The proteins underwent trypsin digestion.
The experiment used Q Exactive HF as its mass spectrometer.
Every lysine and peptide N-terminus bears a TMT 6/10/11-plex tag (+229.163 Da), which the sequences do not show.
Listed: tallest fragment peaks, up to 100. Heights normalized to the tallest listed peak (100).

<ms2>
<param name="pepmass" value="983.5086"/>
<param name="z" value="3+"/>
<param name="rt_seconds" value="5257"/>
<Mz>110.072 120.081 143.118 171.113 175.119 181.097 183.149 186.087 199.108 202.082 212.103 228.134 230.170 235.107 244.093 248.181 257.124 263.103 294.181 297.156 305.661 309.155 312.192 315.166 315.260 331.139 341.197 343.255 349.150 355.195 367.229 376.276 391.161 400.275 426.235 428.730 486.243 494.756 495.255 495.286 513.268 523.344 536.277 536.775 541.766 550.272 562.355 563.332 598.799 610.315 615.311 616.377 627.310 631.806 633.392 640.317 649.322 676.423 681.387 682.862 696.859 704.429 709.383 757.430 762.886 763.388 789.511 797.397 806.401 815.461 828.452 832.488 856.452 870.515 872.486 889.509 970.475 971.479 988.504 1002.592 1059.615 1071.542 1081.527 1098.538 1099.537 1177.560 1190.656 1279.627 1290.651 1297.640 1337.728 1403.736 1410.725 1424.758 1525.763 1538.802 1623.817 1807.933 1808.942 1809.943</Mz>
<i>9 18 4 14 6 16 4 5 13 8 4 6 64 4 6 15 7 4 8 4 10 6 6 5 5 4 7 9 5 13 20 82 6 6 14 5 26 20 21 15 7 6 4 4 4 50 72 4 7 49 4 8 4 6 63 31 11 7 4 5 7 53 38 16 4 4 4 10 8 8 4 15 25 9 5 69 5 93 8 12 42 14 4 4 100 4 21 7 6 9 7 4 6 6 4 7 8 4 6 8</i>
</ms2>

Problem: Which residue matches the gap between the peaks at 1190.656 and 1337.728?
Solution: The match is phenylalanine (F): gap 147.072, residue mass 147.068.

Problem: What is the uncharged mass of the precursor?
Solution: 2947.504 Da, i.e. (m/z − 1.00728) × 3.

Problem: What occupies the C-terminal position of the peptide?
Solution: Lysine, i.e. K.

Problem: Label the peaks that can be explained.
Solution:
b7 1099.537
b6 971.479
y1 376.276
y2 562.355
y6 889.509
cleaved tag 230.170
y3 633.392
y4 704.429
b7²⁺ 550.272
b3 610.315
y8 1059.615
b4 709.383
b9-H2O²⁺ 640.317
b6²⁺ 486.243
b5 856.452
y9 1190.656
b1 367.229
immonium F 120.081
internal-PT-H2O 181.097
b2 495.286
y5 832.488
internal-PTLN 426.235
a7 1071.542
internal-GL 171.113
b4²⁺ 355.195
internal-PT 199.108
y7 1002.592
b9²⁺ 649.322
b3²⁺ 305.661
b12-H2O²⁺ 797.397
immonium H 110.072
b9 1297.640
b12²⁺ 806.401
internal-PTL-H2O 294.181
y5-NH3 815.461
internal-NS 202.082
b8²⁺ 598.799
internal-GQA 257.124
b10-H2O²⁺ 696.859
y10 1337.728
internal-PTLNS 513.268
b9-H2O 1279.627
y12 1538.802
b10 1410.725
internal-LN 228.134
internal-QD 244.093
internal-FDQ 391.161
internal-PTL 312.192
y11 1424.758
b5²⁺ 428.730
internal-GQ 186.087
internal-NSF 349.150
y6-NH3 872.486
internal-LNS 315.166
b7-H2O 1081.527
b11²⁺ M+1 763.388
internal-NSF-H2O 331.139
a5 828.452
internal-GL-CO 143.118
a4 681.387
internal-LNS-H2O 297.156
internal-FD 263.103
b11²⁺ 762.886
internal-SF 235.107

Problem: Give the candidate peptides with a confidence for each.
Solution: HQDVFDQPTLNSFMGLGQAAWK
Estimated confidence: 0.99

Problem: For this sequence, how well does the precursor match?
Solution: The expected m/z is 983.5092, making the error -0.6 ppm.

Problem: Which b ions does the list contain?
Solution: b1, b2, b3, b4, b5, b6, b7, b8, b9, b10, b11 and b12.

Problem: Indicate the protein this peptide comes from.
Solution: Fumarylacetoacetase (FAH, A0A9L0TDU3), residues 58 to 79.

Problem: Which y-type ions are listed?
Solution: y1, y2, y3, y4, y5, y6, y7, y8, y9, y10, y11 and y12.